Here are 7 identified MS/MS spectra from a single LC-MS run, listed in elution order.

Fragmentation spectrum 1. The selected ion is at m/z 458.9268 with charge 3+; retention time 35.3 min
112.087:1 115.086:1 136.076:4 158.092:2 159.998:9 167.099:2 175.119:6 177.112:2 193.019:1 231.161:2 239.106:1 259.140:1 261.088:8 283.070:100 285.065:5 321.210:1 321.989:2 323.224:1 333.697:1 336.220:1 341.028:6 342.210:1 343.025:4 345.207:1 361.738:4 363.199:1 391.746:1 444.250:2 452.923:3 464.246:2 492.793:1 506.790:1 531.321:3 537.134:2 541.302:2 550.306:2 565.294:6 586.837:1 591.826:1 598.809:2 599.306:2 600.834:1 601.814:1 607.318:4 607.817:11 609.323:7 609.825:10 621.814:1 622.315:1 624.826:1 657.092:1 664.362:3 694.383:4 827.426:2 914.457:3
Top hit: (tmtpro)-RSYVTTSTR, very high, 99%
Chemical formula: C52[13C]7H100N16[15N]2O19
Error: -0.1 ppm
Stretches of unproven order: none
Peak identities: 112.09 -> immonium R-NH3, 136.08 -> immonium Y, 158.09 -> y1-NH3, 175.12 -> y1, 231.16 -> b1++, 259.14 -> y2-NH3, 363.20 -> y3, 452.92 -> p-H2O+++, 464.25 -> y4, 506.79 -> b6++, 531.32 -> b2-NH3, 541.30 -> b7-H2O++, 550.31 -> b7++, 565.29 -> y5, 591.83 -> b8-H2O++, 600.83 -> b8++, 664.36 -> y6, 694.38 -> b3-NH3, 827.43 -> y7, 914.46 -> y8

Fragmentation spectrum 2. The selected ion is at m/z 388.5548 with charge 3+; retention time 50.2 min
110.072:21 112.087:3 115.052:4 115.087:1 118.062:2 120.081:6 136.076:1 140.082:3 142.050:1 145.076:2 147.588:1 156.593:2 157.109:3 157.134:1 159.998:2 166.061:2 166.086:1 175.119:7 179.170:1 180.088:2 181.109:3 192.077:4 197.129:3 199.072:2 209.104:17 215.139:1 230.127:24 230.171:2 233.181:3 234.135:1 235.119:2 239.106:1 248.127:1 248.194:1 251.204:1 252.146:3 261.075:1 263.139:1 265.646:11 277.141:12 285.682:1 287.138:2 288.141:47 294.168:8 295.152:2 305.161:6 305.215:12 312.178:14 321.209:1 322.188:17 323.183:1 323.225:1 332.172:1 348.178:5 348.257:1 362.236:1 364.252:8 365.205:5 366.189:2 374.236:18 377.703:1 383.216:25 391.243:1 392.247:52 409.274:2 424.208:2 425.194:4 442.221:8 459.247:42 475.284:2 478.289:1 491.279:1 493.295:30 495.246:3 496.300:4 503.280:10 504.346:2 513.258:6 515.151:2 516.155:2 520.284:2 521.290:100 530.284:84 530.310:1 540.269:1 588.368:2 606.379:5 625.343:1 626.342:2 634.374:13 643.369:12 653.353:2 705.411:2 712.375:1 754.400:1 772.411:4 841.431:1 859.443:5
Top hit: (tmtpro)-SEIAHRF, very high, 99%
Chemical formula: C46[13C]7H83N13[15N]2O14
Error: +0.5 ppm
Stretches of unproven order: none
Peak identities: 110.07 -> immonium H, 112.09 -> immonium R-NH3, 120.08 -> immonium F, 166.09 -> y1, 181.11 -> AH-CO internal, 209.10 -> AH internal, 230.13 -> y3++, 265.65 -> y4++, 294.17 -> HR internal, 305.16 -> y2-NH3, 305.22 -> cleaved tag, 322.19 -> y2, 364.25 -> a1, 365.21 -> AHR internal, 377.70 -> y6-H2O++, 392.25 -> b1, 442.22 -> y3-NH3, 459.25 -> y3, 478.29 -> IAHR internal, 491.28 -> b6-NH3++, 493.30 -> a2, 503.28 -> b2-H2O, 513.26 -> y4-NH3, 521.29 -> b2, 530.28 -> y4, 606.38 -> a3, 626.34 -> y5-NH3, 634.37 -> b3, 643.37 -> y5, 705.41 -> b4, 754.40 -> y6-H2O, 772.41 -> y6

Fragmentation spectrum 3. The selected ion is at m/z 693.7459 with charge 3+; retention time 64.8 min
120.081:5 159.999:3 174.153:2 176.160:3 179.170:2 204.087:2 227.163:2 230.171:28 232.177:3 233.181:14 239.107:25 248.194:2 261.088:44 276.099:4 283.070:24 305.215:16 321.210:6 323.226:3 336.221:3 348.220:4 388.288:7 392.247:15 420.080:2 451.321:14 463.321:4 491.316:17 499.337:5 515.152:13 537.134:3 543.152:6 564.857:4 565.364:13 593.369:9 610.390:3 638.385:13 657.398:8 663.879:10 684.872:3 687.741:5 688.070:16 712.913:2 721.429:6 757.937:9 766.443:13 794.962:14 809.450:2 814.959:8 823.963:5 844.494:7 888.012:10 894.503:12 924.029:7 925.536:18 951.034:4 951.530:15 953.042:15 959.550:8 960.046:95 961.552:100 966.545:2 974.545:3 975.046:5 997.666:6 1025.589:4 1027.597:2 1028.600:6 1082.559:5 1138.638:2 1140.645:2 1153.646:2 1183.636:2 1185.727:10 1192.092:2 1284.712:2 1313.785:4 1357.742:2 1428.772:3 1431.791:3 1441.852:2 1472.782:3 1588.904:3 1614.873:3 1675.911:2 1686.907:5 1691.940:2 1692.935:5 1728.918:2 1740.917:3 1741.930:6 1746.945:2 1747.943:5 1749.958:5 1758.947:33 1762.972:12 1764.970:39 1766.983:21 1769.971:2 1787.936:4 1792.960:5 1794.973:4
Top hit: (tmtpro)-SVFQQGMK(tmtpro)NK(tmtpro), very high, 99%
Chemical formula: C74[13C]21H158N18[15N]6O24S
Error: +1.5 ppm
Stretches of unproven order: none
Peak identities: 120.08 -> immonium F, 305.22 -> cleaved tag, 392.25 -> b1, 451.32 -> y1, 463.32 -> a2, 491.32 -> b2, 499.34 -> y3++, 564.86 -> y4++, 565.36 -> y2, 593.37 -> y5++, 610.39 -> a3, 638.39 -> b3, 657.40 -> y6++, 687.74 -> p-H2O+++, 688.07 -> p-NH3+++, 712.91 -> y7-NH3++, 721.43 -> y7++, 757.94 -> b8++, 766.44 -> b4, 794.96 -> y8++, 814.96 -> b9++, 844.49 -> y9++, 894.50 -> b5, 951.53 -> b6, 997.67 -> y3, 1082.56 -> b7, 1185.73 -> y5, 1313.79 -> y6, 1441.85 -> y7, 1588.90 -> y8

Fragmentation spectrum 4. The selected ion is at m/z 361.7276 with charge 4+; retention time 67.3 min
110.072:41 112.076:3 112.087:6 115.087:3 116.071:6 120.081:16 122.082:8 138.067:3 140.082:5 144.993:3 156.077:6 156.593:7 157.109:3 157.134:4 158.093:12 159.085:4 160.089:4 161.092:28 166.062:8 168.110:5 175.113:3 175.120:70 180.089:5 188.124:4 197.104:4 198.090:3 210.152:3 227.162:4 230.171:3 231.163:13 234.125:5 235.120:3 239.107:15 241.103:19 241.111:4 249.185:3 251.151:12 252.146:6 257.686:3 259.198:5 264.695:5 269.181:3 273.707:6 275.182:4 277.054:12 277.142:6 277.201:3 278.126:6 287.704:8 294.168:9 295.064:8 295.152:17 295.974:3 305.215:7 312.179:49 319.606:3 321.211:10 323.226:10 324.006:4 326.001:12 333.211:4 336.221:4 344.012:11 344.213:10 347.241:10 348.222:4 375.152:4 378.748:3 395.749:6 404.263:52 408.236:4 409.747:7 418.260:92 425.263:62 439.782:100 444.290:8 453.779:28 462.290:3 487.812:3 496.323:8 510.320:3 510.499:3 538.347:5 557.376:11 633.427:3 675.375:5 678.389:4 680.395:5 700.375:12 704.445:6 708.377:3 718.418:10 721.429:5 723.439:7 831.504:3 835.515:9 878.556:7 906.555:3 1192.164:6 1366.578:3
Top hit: (tmtpro)-RLFNAIIHR, very high, 99%
Chemical formula: C60[13C]7H111N19[15N]2O14
Error: +1.2 ppm
Stretches of unproven order: F3-N4
Peak identities: 110.07 -> immonium H, 112.09 -> immonium R-NH3, 120.08 -> immonium F, 156.59 -> y2++, 157.11 -> y1-H2O, 158.09 -> y1-NH3, 175.12 -> y1, 231.16 -> b1++, 251.15 -> IH internal, 287.70 -> b2++, 294.17 -> y2-H2O, 295.15 -> y2-NH3, 305.22 -> cleaved tag, 312.18 -> y2, 408.24 -> y3-NH3, 409.75 -> b4-NH3++, 418.26 -> b4++, 425.26 -> y3, 453.78 -> b5++, 510.32 -> b6++, 538.35 -> y4, 557.38 -> b2-NH3, 704.45 -> b3-NH3, 835.52 -> b4, 878.56 -> a5, 906.56 -> b5

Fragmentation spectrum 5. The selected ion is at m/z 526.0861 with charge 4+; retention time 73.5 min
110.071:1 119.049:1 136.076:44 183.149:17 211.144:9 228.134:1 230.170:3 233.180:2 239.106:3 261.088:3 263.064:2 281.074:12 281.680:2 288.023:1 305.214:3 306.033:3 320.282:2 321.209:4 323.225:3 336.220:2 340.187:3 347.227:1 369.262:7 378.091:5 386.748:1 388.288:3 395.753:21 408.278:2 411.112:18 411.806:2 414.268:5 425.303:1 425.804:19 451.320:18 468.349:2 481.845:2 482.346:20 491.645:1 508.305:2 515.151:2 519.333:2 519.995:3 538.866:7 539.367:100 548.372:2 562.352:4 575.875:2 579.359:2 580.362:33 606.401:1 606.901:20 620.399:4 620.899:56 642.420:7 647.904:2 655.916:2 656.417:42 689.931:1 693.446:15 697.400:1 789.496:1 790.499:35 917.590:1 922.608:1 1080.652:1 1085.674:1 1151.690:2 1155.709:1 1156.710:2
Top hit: (tmtpro)-K(tmtpro)LLNYAPLEK(tmtpro), very high, 99%
Chemical formula: C80[13C]21H168N16[15N]6O24
Error: +1.2 ppm
Stretches of unproven order: none
Peak identities: 136.08 -> immonium Y, 183.15 -> PL-CO internal, 211.14 -> PL internal, 228.13 -> LN internal, 281.68 -> y2-H2O++, 305.21 -> cleaved tag, 340.19 -> PLE internal, 347.23 -> y3++, 369.26 -> b1++, 386.75 -> y4-H2O++, 395.75 -> y4++, 425.80 -> b2++, 451.32 -> y1, 482.35 -> b3++, 539.37 -> b4++, 562.35 -> y2-H2O, 580.36 -> y2, 620.90 -> b5++, 647.90 -> b6-NH3++, 656.42 -> b6++, 693.45 -> y3, 790.50 -> y4

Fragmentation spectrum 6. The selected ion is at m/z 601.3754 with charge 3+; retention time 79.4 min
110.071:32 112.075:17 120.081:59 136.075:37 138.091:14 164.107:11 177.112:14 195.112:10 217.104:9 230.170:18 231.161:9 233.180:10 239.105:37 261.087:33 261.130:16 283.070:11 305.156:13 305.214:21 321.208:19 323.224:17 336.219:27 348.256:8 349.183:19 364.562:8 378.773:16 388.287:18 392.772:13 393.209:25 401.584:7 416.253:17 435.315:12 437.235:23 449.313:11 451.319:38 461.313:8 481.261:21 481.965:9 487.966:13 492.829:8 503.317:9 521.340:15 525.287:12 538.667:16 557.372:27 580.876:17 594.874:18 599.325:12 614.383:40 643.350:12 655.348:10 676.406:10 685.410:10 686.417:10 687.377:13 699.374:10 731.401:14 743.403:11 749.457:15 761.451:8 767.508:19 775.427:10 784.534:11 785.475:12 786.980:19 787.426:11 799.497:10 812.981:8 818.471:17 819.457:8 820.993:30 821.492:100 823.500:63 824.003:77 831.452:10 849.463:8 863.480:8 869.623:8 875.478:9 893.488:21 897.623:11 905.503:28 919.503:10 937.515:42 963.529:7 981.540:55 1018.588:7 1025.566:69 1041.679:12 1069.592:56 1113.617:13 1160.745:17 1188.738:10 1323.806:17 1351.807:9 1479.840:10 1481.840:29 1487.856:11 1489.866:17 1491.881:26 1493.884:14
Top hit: (tmtpro)-RLPLISGFYK(tmtpro), very high, 99%
Chemical formula: C74[13C]14H142N16[15N]4O19
Error: -3.7 ppm
Stretches of unproven order: L2-L4
Peak identities: 120.08 -> immonium F, 136.08 -> immonium Y, 231.16 -> b1++, 305.21 -> cleaved tag, 392.77 -> b4++, 449.31 -> b5++, 451.32 -> y1, 461.31 -> b1, 492.83 -> b6++, 521.34 -> b7++, 557.37 -> b2-NH3, 594.87 -> b8++, 614.38 -> y2, 676.41 -> b9++, 761.45 -> y3, 767.51 -> b4-NH3, 784.53 -> b4, 818.47 -> y4, 869.62 -> a5, 897.62 -> b5, 905.50 -> y5, 1018.59 -> y6, 1041.68 -> b7, 1160.75 -> a8, 1188.74 -> b8, 1323.81 -> y9-H2O, 1351.81 -> b9

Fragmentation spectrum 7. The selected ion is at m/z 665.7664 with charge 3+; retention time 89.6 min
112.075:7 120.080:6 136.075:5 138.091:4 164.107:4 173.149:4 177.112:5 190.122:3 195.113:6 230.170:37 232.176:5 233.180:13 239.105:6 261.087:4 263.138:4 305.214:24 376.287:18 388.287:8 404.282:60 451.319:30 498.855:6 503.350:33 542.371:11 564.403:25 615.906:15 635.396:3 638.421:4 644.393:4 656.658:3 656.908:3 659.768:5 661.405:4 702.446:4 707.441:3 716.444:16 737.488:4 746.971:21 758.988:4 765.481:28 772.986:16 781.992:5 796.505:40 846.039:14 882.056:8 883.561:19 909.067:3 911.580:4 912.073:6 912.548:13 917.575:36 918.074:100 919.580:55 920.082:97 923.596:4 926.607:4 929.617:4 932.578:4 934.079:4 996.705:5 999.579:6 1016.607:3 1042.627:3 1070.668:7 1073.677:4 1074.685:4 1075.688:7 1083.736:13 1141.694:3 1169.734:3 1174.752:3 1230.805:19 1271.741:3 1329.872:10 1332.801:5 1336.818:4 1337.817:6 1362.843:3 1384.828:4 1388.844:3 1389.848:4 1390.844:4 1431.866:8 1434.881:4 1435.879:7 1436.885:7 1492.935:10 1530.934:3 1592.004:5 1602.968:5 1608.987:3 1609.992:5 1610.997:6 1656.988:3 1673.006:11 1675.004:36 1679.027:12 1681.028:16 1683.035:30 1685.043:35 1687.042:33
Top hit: (tmtpro)-VVYVFSK(tmtpro)LK(tmtpro), very high, 99%
Chemical formula: C78[13C]21H162N14[15N]6O21
Error: +1.2 ppm
Stretches of unproven order: none
Peak identities: 120.08 -> immonium F, 136.08 -> immonium Y, 305.21 -> cleaved tag, 376.29 -> a1, 404.28 -> b1, 451.32 -> y1, 498.86 -> y3++, 503.35 -> b2, 542.37 -> y4++, 564.40 -> y2, 615.91 -> y5++, 638.42 -> a3, 707.44 -> b7-H2O++, 716.44 -> b7++, 737.49 -> a4, 746.97 -> y7++, 765.48 -> b4, 772.99 -> b8++, 796.51 -> y8++, 912.55 -> b5, 996.71 -> y3, 999.58 -> b6, 1083.74 -> y4, 1230.81 -> y5, 1329.87 -> y6, 1492.94 -> y7, 1592.00 -> y8

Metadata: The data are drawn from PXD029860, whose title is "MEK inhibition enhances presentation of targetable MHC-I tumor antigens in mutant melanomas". The sample comes from Homo sapiens. MHC-I peptide immunoprecipitation from melanoma cell lines treated with MEK inhibitors (binimetinib or trametinib), multiplexed quantitative LC-MS/MS on Orbitrap Q Exactive HF-X or Orbitrap Exploris 480. Recorded for this sample: strain: IPC-298; material: melanoma cells. Protease: trypsin. Instrument = Orbitrap Exploris 480; fragmentation = HCD.